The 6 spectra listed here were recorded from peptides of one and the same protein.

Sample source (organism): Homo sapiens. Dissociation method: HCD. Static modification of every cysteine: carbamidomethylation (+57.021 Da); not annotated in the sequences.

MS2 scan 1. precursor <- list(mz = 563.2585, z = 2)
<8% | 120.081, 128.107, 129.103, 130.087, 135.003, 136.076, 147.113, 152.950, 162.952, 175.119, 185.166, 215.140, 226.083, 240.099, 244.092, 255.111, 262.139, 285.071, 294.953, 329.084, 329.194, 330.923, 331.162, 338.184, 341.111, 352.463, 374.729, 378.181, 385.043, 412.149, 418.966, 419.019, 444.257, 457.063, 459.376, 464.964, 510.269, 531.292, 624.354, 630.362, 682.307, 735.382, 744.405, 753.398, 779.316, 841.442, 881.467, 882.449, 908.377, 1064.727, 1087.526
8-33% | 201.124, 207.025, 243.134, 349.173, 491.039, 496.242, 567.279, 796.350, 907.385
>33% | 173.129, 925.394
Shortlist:
#1 SLENDAFSDK [99%]
Matched peaks: a2 (173.129), y8 (925.394), b2 (201.124), y7 (796.350), y3 (349.173), y8-H2O (907.385), y4 (496.242), y5 (567.279), int LE (243.134), y6 (682.307), int LE-CO (215.140), y1-H2O (129.103), y1 (147.113), y7-NH3 (779.316), y2 (262.139), y1-NH3 (130.087), immonium F (120.081), y3-H2O (331.162), int EN-H2O (226.083), int EN (244.092)

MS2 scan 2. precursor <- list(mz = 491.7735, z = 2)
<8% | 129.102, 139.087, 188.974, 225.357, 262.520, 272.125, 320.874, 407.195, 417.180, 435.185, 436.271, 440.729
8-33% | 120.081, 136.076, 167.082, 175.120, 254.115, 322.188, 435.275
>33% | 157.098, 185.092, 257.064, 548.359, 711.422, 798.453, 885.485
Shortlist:
#1 PSSYLIFR [99%]
Matched peaks: y7 (885.485), y6 (798.453), a2 (157.098), b2 (185.092), y4 (548.359), y5 (711.422), y3 (435.275), immonium F (120.081), y2 (322.188), b3-H2O (254.115), y1 (175.120), b2-H2O (167.082), immonium Y (136.076), b3 (272.125), a4 (407.195), b4 (435.185), b4-H2O (417.180)

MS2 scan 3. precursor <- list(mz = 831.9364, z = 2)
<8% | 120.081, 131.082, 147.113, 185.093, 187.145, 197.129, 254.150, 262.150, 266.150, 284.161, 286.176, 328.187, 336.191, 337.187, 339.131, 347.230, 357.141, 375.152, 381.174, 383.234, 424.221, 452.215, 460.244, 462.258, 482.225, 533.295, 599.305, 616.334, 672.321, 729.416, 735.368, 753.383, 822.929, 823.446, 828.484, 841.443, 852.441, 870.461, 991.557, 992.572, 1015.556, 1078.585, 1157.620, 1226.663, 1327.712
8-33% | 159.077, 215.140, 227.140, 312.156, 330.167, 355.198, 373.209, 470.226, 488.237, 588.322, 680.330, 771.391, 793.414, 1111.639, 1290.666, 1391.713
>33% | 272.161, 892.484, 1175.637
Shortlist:
#1 SALTDPSVVIM(ox)ADSLK [99%]
Matched peaks: y11 (1175.637), y8 (892.484), b3 (272.161), b5-H2O (470.226), b5 (488.237), y11-CH4SO (1111.639), y7 (793.414), y12 (1290.666), int LTD-H2O (312.156), int LTD (330.167), b4 (373.209), b4-H2O (355.198), b2 (159.077), y6 (680.330), y13 (1391.713), y11(2+) (588.322), int LT (215.140), b8 (771.391), a2 (131.082), y10 (1078.585), y5 (533.295), y8-CH4SO (828.484), y9 (991.557), int LT-H2O (197.129), y3 (347.230), b8-H2O (753.383), y12-CH4SO (1226.663), y4 (462.258), y7-CH4SO (729.416), b9 (870.461), y1 (147.113), p-H2O(2+) (822.929), int PSV-H2O (266.150), b3-H2O (254.150), int PS (185.093), b9-H2O (852.441), y11-H2O (1157.620), int PSV (284.161), y6-CH4SO (616.334), b7 (672.321), int LT-CO (187.145), a5 (460.244), y13-CH4SO (1327.712), int ALT (286.176)

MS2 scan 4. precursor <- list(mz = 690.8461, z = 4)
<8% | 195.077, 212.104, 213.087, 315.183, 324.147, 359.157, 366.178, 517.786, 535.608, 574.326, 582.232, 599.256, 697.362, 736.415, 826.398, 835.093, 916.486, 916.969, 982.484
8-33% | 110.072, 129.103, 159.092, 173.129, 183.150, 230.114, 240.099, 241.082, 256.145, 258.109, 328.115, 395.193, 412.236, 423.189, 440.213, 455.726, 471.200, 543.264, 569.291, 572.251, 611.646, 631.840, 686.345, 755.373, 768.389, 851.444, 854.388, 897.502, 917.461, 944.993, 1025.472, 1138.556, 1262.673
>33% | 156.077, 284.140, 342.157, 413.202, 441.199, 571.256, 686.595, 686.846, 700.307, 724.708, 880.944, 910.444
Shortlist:
#1 QESLMPWKPQLFHLDPITQEWH [99%]
Matched peaks: y7 (910.444), b4-NH3 (441.199), y1 (156.077), int PW (284.140), p-NH3(4+) (686.595), y17(3+) (724.708), b5-H2O (571.256), y5 (700.307), p-NH3(4+) M+1 (686.846), y14(2+) (880.944), y2 (342.157), p-H2O(4+) (686.345), immonium H (110.072), int PWK (412.236), y8 (1025.472), immonium W (159.092), b7-H2O (854.388), y7(2+) (455.726), int PW-CO (256.145), b3-NH3 (328.115), b4-H2O (440.213), b2 (258.109), b15-NH3(2+) (917.461), a2 (230.114), b2-H2O (240.099), b2-NH3 (241.082), y12(2+) (768.389), int PITQEW (755.373), y3 (471.200), int PITQE (569.291), y9 (1138.556), y15(2+) (944.993), y20(3+) (835.093), b15-H2O(2+) (916.969), int DP (213.087), y2-H2O (324.147), y4-NH3 (582.232), int WK (315.183), int HLD (366.178), b8-H2O (982.484), int TQE (359.157), int PQLFHL (736.415), y4 (599.256)

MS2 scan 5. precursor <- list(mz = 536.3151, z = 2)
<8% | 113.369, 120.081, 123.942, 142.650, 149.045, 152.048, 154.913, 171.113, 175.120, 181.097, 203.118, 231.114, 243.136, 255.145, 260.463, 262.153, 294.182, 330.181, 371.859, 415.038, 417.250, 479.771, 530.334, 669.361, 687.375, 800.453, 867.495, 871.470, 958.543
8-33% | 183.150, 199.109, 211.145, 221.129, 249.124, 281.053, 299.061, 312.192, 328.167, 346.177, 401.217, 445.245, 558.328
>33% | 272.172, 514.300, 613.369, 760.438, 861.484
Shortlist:
#1 LPTFVLEPR [99%]
Matched peaks: y2 (272.172), y7 (861.484), y4 (514.300), y5 (613.369), y6 (760.438), a2 (183.150), b2 (211.145), int PT (199.109), int TF-CO (221.129), y3 (401.217), b5 (558.328), b3 (312.192), int PTFV (445.245), int PTF-H2O (328.167), int TF (249.124), int PTF (346.177), int PTFVLE (687.375), int PT-CO (171.113), b7 (800.453), y8(2+) (479.771), int PT-H2O (181.097), b3-H2O (294.182), immonium F (120.081), y8 (958.543), a5 (530.334), y2-NH3 (255.145), y1 (175.120), int LE (243.136), int TF-H2O (231.114)

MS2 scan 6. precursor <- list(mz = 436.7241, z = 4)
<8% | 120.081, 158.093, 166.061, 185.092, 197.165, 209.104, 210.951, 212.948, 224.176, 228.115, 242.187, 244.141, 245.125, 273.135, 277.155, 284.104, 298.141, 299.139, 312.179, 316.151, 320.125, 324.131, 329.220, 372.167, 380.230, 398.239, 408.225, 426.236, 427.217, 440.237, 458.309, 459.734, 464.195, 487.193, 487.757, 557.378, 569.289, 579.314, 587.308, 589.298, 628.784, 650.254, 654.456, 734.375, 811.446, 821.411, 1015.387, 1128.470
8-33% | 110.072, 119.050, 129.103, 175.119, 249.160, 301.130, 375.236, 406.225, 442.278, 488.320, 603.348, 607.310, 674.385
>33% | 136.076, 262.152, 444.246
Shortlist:
#1 KLSDYYYHADLLSR [99%]
Matched peaks: immonium Y (136.076), y2 (262.152), b4 (444.246), y6 (674.385), int YH (301.130), b5 (607.310), y3 (375.236), y4 (488.320), y1 (175.119), y5 (603.348), immonium H (110.072), y7(2+) (406.225), b10(2+) (628.784), y7 (811.446), y8(2+) (487.757), b4-H2O (426.236), int YYH (464.195), y2-NH3 (245.125), b5-H2O (589.298), y9(2+) (569.289), int HAD (324.131), int HA (209.104), int YHAD (487.193), int YH-CO (273.135), int YHA (372.167), b2 (242.187), y1-NH3 (158.093), b3 (329.220), b4-NH3 (427.217), a5 (579.314), int LSD-H2O (298.141), b2-H2O (224.176), y2-H2O (244.141), int LSD (316.151)

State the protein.
Oxysterol-binding protein-related protein 5 (OSBPL5, Q9H0X9).

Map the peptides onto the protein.
SALTDPSVVIMADSLK (119-134), PSSYLIFR (217-224), SLENDAFSDK (294-303), LPTFVLEPR (389-397), KLSDYYYHADLLSR (402-415), QESLMPWKPQLFHLDPITQEWH (685-706).

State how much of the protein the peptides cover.
9% (79 of 879 residues).